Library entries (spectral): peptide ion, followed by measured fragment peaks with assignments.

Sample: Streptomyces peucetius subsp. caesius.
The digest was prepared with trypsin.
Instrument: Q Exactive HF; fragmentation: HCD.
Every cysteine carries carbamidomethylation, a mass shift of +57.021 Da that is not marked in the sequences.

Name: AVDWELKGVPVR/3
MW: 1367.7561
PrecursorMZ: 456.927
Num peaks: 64
101.072 3
110.072 6
120.081 7
124.112 6
129.102 32
130.065 7
130.087 5
132.081 5
136.076 4
143.045 6
143.118 100 a(2)
147.113 6
157.134 21
158.093 3 y(1)-NH3
159.092 10 imm W
169.134 4 internal-VP-CO
171.113 18 b(2)
175.119 28 y(1)
185.129 23
185.165 12
187.087 4
187.144 8
197.129 8 internal-VP
199.181 7
213.160 6
214.156 4
215.140 3
216.124 8
226.156 4
227.176 4
229.119 4
242.187 5 internal-LK
244.166 16
245.076 6
274.119 23 internal-DW-CO
274.187 5 y(2)
284.104 7
298.212 9
302.114 26 internal-DW
312.714 12
316.128 6 internal-WE
328.183 6
331.197 7
354.213 7 y(3)-NH3
361.752 5
371.240 23 y(3)
387.273 3
389.765 11
402.236 6
431.157 17 internal-DWE
440.274 4 y(8)-H2O++
470.309 3 y(4)
501.306 18
527.331 52 y(5)
541.352 6
542.317 9 y(9)++
598.352 5
599.833 13 y(10)++
614.388 14
655.426 29 y(6)
727.474 13
768.510 20 y(7)
798.511 8
897.555 11 y(8)
Reliability: high, 99%

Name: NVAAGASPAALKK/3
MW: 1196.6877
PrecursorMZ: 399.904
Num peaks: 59
84.081 33 imm K-NH3
86.097 18 imm L/I
88.040 9
98.025 5
101.071 9
105.502 5
115.087 25
127.087 23
129.066 9
129.102 36 y(1)-H2O
130.086 5 y(1)-NH3
141.103 27
143.082 17
143.117 7
147.113 16 y(1)
155.082 5
158.092 15
159.077 5
169.097 42
171.114 5
172.109 8
175.119 26
183.113 6
186.124 100 a(2)
197.129 5
200.104 25 internal-AAG
200.140 14
214.119 16 b(2)
216.099 9 internal-GAS
225.229 9
225.253 9
226.118 8
234.634 5
240.134 13 internal-PAA
242.187 8
243.145 11
248.886 5
252.134 6
253.345 5
269.125 6
275.208 12 y(2)
285.156 6 b(3)
295.141 5
301.516 9
314.212 23 y(6)++
325.224 6
328.281 5
357.729 12 y(7)++
382.220 15
383.206 13
388.291 6 y(3)
459.328 12 y(4)
476.743 6
485.256 12
530.369 7 y(5)
627.421 36 y(6)
714.450 13 y(7)
780.677 5
842.510 20 y(9)
Reliability: high, 99%

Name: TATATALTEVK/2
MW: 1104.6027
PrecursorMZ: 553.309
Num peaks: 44
84.045 8 imm E-H2O
84.082 13 imm K-NH3
96.560 4
101.072 15
103.448 3
114.447 4
119.830 4
129.103 16 y(1)-H2O
130.087 10 y(1)-NH3
145.097 100 a(2)
145.110 7
147.113 18 y(1)
155.082 5 b(2)-H2O
173.092 67 b(2)
226.119 5
226.267 7
226.290 5
229.120 4 internal-EV
231.097 5 internal-TE
246.182 14 y(2)
256.130 18 b(3)-H2O
260.198 6
274.051 4
274.140 14 b(3)
280.873 4
281.348 4
293.653 4
294.120 4
299.170 6
301.505 4
327.167 13 b(4)-H2O
345.178 6 b(4)
357.215 6 y(3)-H2O
458.262 11 y(4)-H2O
476.272 16 y(4)
493.778 8 y(10)-H2O++
498.256 4
589.357 16 y(5)
660.395 19 y(6)
760.388 6
761.437 32 y(7)
832.476 16 y(8)
915.510 5 y(9)-H2O
933.530 23 y(9)
Reliability: high, 99%

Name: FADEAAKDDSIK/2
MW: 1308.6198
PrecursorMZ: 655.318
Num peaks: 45
102.056 7 imm E
108.610 5
110.072 9
120.072 9
120.081 100 imm F
125.150 5
129.102 25 y(1)-H2O
130.086 21 y(1)-NH3
147.113 32 y(1)
169.096 8
175.119 18
186.122 9
187.071 7 internal-AD
191.119 43 a(2)
209.598 5
214.119 6
219.112 25 b(2)
224.464 21
226.119 6
230.113 5
245.077 13 internal-DE
272.172 23
301.512 12
316.114 15 internal-ADE
334.140 14 b(3)
345.224 6
347.229 13 y(3)
387.151 7 internal-ADEA
462.257 11 y(4)
479.748 8 y(9)-H2O++
546.263 9 y(10)++
559.275 5 y(5)-H2O
577.281 13 y(5)
581.785 12 y(11)++
597.837 10
630.307 7
647.335 7
705.375 12 y(6)
776.412 16 y(7)
847.453 21 y(8)
899.432 7
954.495 10
1012.502 8
1091.517 19 y(10)
1300.202 5
Reliability: high, 99%